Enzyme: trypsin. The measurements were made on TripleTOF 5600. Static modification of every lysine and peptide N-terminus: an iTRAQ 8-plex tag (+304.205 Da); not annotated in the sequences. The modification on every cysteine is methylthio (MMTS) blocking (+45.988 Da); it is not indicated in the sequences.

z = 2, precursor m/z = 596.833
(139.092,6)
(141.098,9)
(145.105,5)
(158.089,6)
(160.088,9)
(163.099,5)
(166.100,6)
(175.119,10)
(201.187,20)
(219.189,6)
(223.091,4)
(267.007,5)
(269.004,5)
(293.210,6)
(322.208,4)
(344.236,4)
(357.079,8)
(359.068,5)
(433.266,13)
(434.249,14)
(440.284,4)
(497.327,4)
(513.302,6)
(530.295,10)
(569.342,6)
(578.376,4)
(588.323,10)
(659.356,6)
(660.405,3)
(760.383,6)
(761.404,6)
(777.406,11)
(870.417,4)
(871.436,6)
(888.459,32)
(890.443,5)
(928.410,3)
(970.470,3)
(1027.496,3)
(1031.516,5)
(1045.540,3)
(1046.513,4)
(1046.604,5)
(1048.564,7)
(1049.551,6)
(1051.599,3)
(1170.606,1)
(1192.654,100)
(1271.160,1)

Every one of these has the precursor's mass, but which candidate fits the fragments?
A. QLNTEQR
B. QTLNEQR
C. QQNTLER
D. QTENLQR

Answer: D
Matched fragment ions of the b and y series: 4 for A, 4 for B, 3 for C and 6 for D.

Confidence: 98%
Matched peaks: precursor+ at 1192.654, b1+ at 433.266, b4+ at 777.406, y4+ at 530.295, y1+ at 175.119, precursor-NH3++ at 588.323, y1-NH3+ at 158.089, y5+ at 659.356, y6+ at 760.383